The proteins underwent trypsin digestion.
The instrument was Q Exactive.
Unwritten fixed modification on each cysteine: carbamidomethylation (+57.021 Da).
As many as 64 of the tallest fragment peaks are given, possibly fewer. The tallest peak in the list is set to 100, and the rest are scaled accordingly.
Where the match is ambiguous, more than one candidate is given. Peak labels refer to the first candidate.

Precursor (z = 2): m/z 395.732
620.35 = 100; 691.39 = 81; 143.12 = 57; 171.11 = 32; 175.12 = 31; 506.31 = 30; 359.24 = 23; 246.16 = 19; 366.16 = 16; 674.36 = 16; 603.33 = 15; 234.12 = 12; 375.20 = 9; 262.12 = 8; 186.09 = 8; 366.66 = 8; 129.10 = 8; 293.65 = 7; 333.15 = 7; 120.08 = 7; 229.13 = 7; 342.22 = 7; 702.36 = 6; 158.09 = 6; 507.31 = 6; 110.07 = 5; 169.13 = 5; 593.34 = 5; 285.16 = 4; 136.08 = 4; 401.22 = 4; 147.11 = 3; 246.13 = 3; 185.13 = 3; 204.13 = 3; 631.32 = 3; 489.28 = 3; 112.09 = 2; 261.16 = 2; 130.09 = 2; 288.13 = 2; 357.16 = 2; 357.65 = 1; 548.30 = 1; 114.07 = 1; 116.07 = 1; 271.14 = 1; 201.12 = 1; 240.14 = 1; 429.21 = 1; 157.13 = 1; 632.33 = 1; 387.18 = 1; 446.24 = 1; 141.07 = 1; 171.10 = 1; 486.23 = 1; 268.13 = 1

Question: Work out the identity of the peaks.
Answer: 175.12 -> y1 +R, 246.16 -> y2 +A, 359.24 -> y3 +L, 506.31 -> y4 +F, 620.35 -> y5 +N, 691.39 -> y6 +A, 171.11 -> b2 +VA, 285.16 -> b3 +N, 158.09 -> y1-NH3, 229.13 -> y2-NH3, 342.22 -> y3-NH3, 489.28 -> y4-NH3, 603.33 -> y5-NH3, 674.36 -> y6-NH3, 268.13 -> b3-NH3, 143.12 -> a2, 157.13 -> int. LA-CO, 185.13 -> int. LA, 186.09 -> int. AN, 234.12 -> int. NF-CO, 261.16 -> int. FL, 262.12 -> int. NF, 333.15 -> int. ANF, 375.20 -> int. NFL, 446.24 -> int. ANFL, 112.09 -> Imm-R-NH3, 120.08 -> Imm-F

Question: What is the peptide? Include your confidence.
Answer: VANFLAR (confidence 0.99)

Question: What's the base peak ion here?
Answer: m/z 620.35: y5, the last 5 residues (NFLAR), charge 1+.

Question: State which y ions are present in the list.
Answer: y1, y2, y3, y4, y5 and y6.